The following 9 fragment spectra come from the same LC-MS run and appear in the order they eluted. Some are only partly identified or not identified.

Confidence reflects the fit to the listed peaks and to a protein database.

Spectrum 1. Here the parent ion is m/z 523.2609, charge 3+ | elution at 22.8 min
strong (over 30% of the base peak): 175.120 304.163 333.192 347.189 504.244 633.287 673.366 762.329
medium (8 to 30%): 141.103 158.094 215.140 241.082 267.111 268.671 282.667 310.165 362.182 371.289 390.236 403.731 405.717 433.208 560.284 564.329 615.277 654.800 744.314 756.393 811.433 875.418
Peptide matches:
1. [Carbamidomethyl]-KIQHELEEAEER - 35%
2. [Carbamidomethyl]-KLQHELEEAEER - 35%
These differ only by I and L, which have the same mass.
Precursor neutral mass: 1566.761 Da
Ion assignments, taking the likeliest candidate:
175.12  y_1
304.16  y_2
433.21  y_3
504.24  y_4
633.29  y_5
762.33  y_6
875.42  y_7
564.33  b_4
282.67  b_4(2+)
347.19  b_5(2+)
403.73  b_6(2+)
158.09  y_1-NH3
615.28  y_5-H2O
744.31  y_6-H2O
141.10  b_2-H2O(2+)
267.11  int(HE)

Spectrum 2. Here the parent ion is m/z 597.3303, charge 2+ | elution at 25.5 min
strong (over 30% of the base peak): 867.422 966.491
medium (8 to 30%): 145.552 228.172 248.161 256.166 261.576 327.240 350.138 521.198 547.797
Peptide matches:
1. VKVGNE[Carbamidomethyl]YVTK - 35%
Precursor neutral mass: 1192.646 Da
Ion assignments:
248.16  y_2
867.42  y_7
966.49  y_8
547.80  y_9(2+)
228.17  b_2
327.24  b_3
350.14  int(E[Carbamidomethyl]Y)
521.20  int(GNE[Carbamidomethyl]Y)

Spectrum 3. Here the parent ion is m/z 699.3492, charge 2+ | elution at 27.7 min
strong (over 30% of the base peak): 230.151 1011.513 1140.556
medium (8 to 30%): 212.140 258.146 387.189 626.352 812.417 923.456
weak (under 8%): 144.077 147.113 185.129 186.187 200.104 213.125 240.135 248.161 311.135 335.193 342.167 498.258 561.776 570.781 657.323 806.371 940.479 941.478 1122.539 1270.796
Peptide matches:
1. [Carbamidomethyl]-SLEAQADKYSTK - 70%
Precursor neutral mass: 1396.684 Da
Ion assignments:
147.11  y_1
248.16  y_2
335.19  y_3
498.26  y_4
626.35  y_5
812.42  y_7
940.48  y_8
1011.51  y_9
1140.56  y_10
570.78  y_10(2+)
258.15  b_2
387.19  b_3
657.32  b_6
923.46  y_8-NH3
1122.54  y_10-H2O
561.78  y_10-H2O(2+)
240.14  b_2-H2O
230.15  a_2
200.10  int(AQ)
941.48  y_8 isotope

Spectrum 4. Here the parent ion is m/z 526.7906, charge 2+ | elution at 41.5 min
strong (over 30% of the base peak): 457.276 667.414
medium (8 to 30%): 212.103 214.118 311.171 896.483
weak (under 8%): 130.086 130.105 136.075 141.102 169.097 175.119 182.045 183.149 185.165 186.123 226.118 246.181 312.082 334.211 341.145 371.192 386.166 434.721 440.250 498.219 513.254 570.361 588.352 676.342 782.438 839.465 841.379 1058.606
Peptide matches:
1. [Carbamidomethyl]-VGGDPIPNVK - 75%
Precursor neutral mass: 1051.567 Da
Ion assignments:
246.18  y_2
457.28  y_4
570.36  y_5
667.41  y_6
334.21  y_6(2+)
782.44  y_7
839.47  y_8
896.48  y_9
214.12  b_2
386.17  b_4
130.09  y_1-NH3
440.25  y_4-NH3
186.12  a_2
212.10  int(PN)
311.17  int(PNV)

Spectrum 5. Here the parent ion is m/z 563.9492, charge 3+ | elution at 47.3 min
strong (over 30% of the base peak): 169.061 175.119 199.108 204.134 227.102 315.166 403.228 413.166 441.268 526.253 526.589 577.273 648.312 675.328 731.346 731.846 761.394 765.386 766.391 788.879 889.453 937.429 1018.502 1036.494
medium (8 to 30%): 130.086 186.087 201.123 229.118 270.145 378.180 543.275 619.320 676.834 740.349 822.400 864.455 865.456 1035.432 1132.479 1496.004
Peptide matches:
1. IPEGEKVDFDDIQK[Carbamidomethyl] - 70%
Precursor neutral mass: 1688.826 Da
Ion assignments:
204.13  y_1
675.33  y_5
822.40  y_6
937.43  y_7
1036.49  y_8
740.35  y_12(2+)
788.88  y_13(2+)
526.25  b_5
315.17  y_2-NH3
543.28  y_4-NH3
731.35  y_12-H2O(2+)
731.85  y_12-NH3(2+)
413.17  int(PEGE)

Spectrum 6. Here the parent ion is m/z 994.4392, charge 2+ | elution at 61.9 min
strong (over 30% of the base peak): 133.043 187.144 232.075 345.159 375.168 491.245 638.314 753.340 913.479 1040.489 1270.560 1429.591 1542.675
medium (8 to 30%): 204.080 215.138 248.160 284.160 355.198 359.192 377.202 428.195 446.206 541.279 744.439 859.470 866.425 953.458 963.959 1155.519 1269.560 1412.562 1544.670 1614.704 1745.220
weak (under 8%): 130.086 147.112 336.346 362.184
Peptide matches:
1. TIC[Carbamidomethyl]ALC[Carbamidomethyl]NDSSLDFNETK - 99%
Modifications: carbamidomethylation on C3 and carbamidomethylation on C6
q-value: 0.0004
Protein match: Sarcoplasmic/endoplasmic reticulum calcium ATPase 1 (Atp2a1, Q8R429)
Precursor neutral mass: 1986.864 Da
Specificity: one end was not made by the enzyme
Ion assignments:
147.11  y_1
248.16  y_2
377.20  y_3
491.25  y_4
638.31  y_5
753.34  y_6
866.43  y_7
953.46  y_8
1040.49  y_9
1155.52  y_10
1269.56  y_11
1429.59  y_12
1542.68  y_13
215.14  b_2
375.17  b_3
446.21  b_4
130.09  y_1-NH3
359.19  y_3-H2O
1412.56  y_12-NH3
428.20  b_4-H2O
541.28  b_5-H2O
187.14  a_2
204.08  int(C[Carbamidomethyl]A-CO)
232.08  int(C[Carbamidomethyl]A)
345.16  int(IC[Carbamidomethyl]A)
133.04  imm(C(cam))
1270.56  y_11 isotope

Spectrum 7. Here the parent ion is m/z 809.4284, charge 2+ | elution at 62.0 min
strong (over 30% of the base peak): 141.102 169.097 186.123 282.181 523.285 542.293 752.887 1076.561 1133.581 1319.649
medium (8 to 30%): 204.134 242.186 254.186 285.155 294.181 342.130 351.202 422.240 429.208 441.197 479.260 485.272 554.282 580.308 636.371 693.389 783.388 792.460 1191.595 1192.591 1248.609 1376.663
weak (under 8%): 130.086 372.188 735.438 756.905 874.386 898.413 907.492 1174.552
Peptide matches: no reliable match
Precursor neutral mass: 1616.842 Da

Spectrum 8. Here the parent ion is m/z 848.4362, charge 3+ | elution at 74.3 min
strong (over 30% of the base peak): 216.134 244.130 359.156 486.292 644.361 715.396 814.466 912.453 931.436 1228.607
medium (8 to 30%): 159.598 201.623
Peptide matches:
1. [Carbamidomethyl]-SVDVTEKDPVTLEC[Carbamidomethyl]VVAGTPELK - 35%
Precursor neutral mass: 2542.287 Da
Ion assignments:
486.29  y_4
644.36  y_6
715.40  y_7
814.47  y_8
244.13  b_2
359.16  b_3
931.44  b_8
1228.61  b_11
216.13  a_2

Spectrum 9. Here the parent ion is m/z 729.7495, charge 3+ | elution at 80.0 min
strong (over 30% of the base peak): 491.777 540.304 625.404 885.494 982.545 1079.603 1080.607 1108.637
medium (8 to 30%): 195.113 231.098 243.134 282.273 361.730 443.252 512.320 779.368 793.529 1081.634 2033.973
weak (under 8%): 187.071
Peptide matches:
1. LRLEIPVTGEPPPK[Formyl]AIWSR - 35%
Precursor neutral mass: 2186.227 Da
Ion assignments:
885.49  y_7
443.25  y_7(2+)
982.55  y_8
491.78  y_8(2+)
1079.60  y_9
540.30  y_9(2+)
512.32  b_4
625.40  b_5
361.73  b_6(2+)
1108.64  b_10
187.07  int(GE)
195.11  int(PP)
243.13  int(LE)
1080.61  y_9 isotope

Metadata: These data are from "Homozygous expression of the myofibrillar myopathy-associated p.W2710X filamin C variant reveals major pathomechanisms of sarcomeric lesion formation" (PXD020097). Organism: Mus musculus. The study examines homozygous knock-in mice carrying the myofibrillar myopathy-associated filamin C p.W2711X truncation to uncover mechanisms of sarcomeric lesion formation. Type I and type II fibers were laser-microdissected from soleus muscle of homozygous and wild-type mice and compared by label-free spectral-counting proteomics. The sample: material: soleus muscle fiber sarcoplasm, laser-microdissected; extract: tryptic digest. Digestion protease: trypsin. The data come from Q Exactive.